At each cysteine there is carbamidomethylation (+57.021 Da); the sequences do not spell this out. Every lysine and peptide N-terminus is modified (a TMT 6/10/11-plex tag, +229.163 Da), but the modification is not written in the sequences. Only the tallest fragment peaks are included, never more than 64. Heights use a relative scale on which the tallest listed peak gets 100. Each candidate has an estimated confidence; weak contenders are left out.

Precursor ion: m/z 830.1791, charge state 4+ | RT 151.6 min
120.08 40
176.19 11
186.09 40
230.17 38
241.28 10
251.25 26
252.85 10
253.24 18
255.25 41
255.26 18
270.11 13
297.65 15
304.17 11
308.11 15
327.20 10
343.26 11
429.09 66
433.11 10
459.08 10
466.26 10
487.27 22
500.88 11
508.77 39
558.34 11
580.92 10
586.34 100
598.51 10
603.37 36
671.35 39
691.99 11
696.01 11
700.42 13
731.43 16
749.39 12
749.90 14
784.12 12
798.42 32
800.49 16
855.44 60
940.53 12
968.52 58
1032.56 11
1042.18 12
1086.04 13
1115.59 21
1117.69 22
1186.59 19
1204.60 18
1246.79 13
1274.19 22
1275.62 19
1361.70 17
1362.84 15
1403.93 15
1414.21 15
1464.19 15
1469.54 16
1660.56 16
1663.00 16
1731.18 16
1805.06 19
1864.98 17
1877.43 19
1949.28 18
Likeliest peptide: LPYQETADGLDAAFVGVPIDTGTSNRPGAR
Estimated confidence: 0.90
Elemental formula: C142[13C]4H230N39[15N]O48
Calculated mass: 3316.6891 Da
Matched intensity: 21%
Bond coverage: 8 of 29
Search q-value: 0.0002
Protein match: Agmatinase (putative) (A0A3Q2D0F0)
Location: 69-98
Neutral mass: 3316.687 Da
Order not fixed by the main ion series: P2-Y3, E5-A7, D8-G9, L10-V15, G16-V17, P18-D20, T21-R30
Assigned peaks: 508.77: y10^2+ | 671.35: y13^2+ | 749.39: y15^2+ | 343.26: b1 | 603.37: b3 | 731.43: b4 | 1032.56: b7 | 1204.60: b9 | 1186.59: b9-18 | 120.08: imm F | 230.17: tag ion

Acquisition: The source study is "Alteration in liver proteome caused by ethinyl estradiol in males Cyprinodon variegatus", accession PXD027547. Material from Cyprinodon variegatus was analysed. The sample: run type: fraction series; material: liver; sex: male; TMT mix: 5 ethinyl estradiol 100 ng/L pools and 5 solvent control (DMSO) pools; time: 7 days exposure. Proteins were subjected to digestion with trypsin. Source instrument: LTQ Orbitrap Elite.